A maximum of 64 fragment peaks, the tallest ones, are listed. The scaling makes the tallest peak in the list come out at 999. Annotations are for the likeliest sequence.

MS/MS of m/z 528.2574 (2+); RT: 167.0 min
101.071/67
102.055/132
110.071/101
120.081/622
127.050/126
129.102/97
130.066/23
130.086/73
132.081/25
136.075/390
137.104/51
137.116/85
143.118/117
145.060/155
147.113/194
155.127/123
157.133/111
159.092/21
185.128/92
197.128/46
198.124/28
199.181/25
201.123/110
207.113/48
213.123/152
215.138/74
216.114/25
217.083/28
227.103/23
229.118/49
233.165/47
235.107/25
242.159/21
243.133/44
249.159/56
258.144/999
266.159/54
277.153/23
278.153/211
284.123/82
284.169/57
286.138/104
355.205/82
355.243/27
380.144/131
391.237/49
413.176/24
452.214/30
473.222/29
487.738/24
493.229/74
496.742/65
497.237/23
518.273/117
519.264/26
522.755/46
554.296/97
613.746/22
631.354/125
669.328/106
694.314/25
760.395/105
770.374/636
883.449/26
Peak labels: 258.144 a2, 770.374 y6, 136.075 imm(Y), 278.153 y2, 147.113 y1, 145.060 a1, 102.055 imm(E), 380.144 internal-TDY, 669.328 y5, 286.138 b2, 554.296 y4, 129.102 y1-H2O, 215.138 internal-LT, 493.229 internal-LTDY, 130.086 y1-NH3, 249.159 internal-YL-CO, 391.237 y3, 197.128 internal-LT-H2O, 217.083 internal-TD, 883.449 y7, 277.153 internal-YL
Putative peptide: (+43.01)-ELTDYLMK
P(correct): 99%
Error: -0.2 ppm
Bond coverage: 7 of 7
Observed mass: 1054.500 Da
Order taken from the database: none

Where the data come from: The sample comes from Homo sapiens. Recorded for this sample: material: FFPE prostate tissue; method: super-SILAC spike-in, SAX fractionation, Q Exactive. Proteins were proteolysed with trypsin. Fragmentation mode: HCD.